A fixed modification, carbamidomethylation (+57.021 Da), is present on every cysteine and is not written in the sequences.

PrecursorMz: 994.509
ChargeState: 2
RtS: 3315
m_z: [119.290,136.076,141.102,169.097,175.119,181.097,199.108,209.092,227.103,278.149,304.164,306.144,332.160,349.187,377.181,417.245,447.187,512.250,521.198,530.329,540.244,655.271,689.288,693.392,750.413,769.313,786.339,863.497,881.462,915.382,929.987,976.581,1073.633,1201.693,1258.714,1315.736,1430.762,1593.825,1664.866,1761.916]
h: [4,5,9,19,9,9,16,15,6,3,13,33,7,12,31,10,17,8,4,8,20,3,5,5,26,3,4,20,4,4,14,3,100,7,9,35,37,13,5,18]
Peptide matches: {"EPPAYDGGQPILGYILER": "99%"}
Modifications: none | Elemental formula: C91H138N22O28 | Calculated monoisotopic mass: 1987.0051 Da | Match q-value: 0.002 | Protein: Myosin-binding protein C, cardiac-type (MYBPC3, Q14896) | Species: Homo sapiens | Neutral mass: 1987.003 Da | Residues the ladder does not order: none
Peak annotations: 1073.633 y9+ | 1430.762 y13+ | 1315.736 y12+ | 306.144 b3-H2O+ | 377.181 b4-H2O+ | 750.413 y6+ | 540.244 b5-H2O+ | 863.497 y7+ | 169.097 int PA | 1761.916 y16+ | 447.187 int PAYD | 199.108 a2+ | 209.092 b2-H2O+ | 929.987 y17++ | 304.164 y2+ | 1593.825 y14+ | 417.245 y3+ | 141.102 int PA-CO | 1258.714 y11+ | 175.119 y1+ | 530.329 y4+ | 1201.693 y10+ | 332.160 int PAY | 227.103 b2+ | 693.392 y5+ | 1664.866 y15+ | 136.076 Y immonium | 915.382 b9+ | 881.462 y16++ | 655.271 b6-H2O+ | 976.581 y8+ | 769.313 b8-H2O+

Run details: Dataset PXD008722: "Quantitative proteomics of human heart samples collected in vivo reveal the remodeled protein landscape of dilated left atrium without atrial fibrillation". The material is from Homo sapiens. Recorded for this sample: material: right atrium biopsy; clinical group: mitral valve regurgitation; fraction: 9. The proteins underwent trypsin digestion. MS/MS on Q Exactive, fragmentation by HCD.